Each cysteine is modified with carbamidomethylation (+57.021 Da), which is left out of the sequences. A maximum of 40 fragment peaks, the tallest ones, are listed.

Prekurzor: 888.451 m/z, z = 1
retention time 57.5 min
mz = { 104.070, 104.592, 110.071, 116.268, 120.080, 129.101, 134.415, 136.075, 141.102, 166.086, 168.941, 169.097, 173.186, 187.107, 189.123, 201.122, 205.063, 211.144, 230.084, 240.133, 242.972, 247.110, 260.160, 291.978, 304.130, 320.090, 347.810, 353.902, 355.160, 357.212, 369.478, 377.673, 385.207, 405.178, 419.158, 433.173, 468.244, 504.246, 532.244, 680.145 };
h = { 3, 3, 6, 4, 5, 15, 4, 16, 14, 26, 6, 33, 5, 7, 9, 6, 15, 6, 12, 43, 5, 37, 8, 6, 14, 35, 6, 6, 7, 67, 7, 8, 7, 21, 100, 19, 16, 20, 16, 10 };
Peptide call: VM[+15.9949]GDIPAAV - 99%
Modifications: oxidation on M2 | Calculated mass: 887.4423 Da | Intensity explained: 60% | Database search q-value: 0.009 | Protein match: Nuclear autoantigenic sperm protein (NASP, P49321)
Assignments: 189.12 (y2+); 240.13 (b3-CH4SO+); 247.11 (b2+); 260.16 (y3+); 304.13 (b3+); 320.09 (internal-M[+15.9949]GD); 355.16 (b4-CH4SO+); 357.21 (y4+); 419.16 (b4+); 433.17 (internal-M[+15.9949]GDI); 468.24 (b5-CH4SO+); 504.25 (a5+); 532.24 (b5+)

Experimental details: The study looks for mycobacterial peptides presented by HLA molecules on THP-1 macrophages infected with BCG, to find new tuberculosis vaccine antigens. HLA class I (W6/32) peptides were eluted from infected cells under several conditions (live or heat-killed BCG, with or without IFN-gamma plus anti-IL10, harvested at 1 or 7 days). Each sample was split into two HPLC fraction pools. PMA-differentiated THP-1 cells infected with BCG-GFP; lysis, immunoprecipitation with W6/32 (HLA class I), acid elution, RP-HPLC cleanup into two pooled fractions (odd/even); nanoLC-MS/MS on Orbitrap Fusion Lumos, HCD, searched with no enzyme specificity. The analysis was done without digesting the sample with a protease. Instrument used: Orbitrap Fusion Lumos.